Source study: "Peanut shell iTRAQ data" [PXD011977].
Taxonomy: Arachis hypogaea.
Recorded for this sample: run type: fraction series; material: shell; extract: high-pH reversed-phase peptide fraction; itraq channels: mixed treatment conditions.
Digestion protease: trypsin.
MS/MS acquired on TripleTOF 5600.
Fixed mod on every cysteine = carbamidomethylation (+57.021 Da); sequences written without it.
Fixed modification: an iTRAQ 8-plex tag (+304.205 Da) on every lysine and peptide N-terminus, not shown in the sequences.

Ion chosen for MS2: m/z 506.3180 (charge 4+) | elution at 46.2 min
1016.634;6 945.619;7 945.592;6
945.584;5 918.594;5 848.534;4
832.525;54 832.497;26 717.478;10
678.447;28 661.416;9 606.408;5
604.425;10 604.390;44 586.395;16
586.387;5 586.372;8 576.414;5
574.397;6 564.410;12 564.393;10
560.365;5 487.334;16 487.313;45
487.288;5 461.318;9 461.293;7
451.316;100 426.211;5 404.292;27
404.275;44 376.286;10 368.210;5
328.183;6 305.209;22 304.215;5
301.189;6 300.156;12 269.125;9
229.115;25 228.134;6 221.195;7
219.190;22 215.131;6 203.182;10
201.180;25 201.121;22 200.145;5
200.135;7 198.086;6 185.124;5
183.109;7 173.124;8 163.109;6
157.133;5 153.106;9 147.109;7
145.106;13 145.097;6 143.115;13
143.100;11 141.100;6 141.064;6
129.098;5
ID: VTVLDLAASGINLK (99%)
Modifications: only the fixed ones
Precursor mass error: +4.1 ppm
Explained intensity: 52%
Cleavages seen: 10 of 13
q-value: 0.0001
Organism: Arachis hypogaea
Observed mass: 2021.243 Da
Fragment assignments:
451.316	y1
564.410	y2
678.447	y3
848.534	y5
404.275	b1
604.390	b3
717.478	b4
832.497	b5
945.592	b6
1016.634	b7
661.416	y3-NH3
487.313	b2-H2O
586.387	b3-H2O
376.286	a1
576.414	a3
201.121	internal TV
228.134	internal IN
229.115	internal LD
300.156	internal DLA
328.183	internal VLD
305.209	tag ion